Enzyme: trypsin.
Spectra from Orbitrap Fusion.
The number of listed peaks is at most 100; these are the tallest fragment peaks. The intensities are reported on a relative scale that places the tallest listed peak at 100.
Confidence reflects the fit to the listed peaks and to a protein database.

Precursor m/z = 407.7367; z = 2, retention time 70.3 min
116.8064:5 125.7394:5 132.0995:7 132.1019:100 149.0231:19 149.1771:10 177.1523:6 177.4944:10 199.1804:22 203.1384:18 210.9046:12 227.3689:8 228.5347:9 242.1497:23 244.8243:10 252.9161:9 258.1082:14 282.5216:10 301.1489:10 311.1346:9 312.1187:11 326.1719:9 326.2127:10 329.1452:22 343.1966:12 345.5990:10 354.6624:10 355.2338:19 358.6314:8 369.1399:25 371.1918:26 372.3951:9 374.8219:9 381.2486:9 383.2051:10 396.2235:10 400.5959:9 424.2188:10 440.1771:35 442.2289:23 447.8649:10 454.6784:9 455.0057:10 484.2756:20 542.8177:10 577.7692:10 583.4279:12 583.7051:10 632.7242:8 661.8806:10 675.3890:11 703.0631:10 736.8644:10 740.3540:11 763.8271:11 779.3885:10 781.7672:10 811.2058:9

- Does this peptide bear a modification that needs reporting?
  The answer is no.

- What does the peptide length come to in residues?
  Its length is 8 residues.

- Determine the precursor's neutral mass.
  813.459 Da, calculated as (m/z − 1.00728) × 2.

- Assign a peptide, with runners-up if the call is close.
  {"LLQEAGAL": "95%"}

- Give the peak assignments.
  - 132.1019: y1
- 371.1918: internal LQE
- 442.2289: y5-H2O
- 242.1497: y3-H2O
- 329.1452: internal QEA
- 199.1804: a2
- 484.2756: b4
- 355.2338: b3
- 203.1384: y2
- 258.1082: internal EAG
- 311.1346: internal QEA-H2O

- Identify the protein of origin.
  Uncharacterized protein (CHLRE_12g550400v5, A8IYH1), residues 100 to 107; it is shared, with other genes numbering 1.

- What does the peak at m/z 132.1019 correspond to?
  m/z 132.1019 is y1: the last residue (L), charge 1+.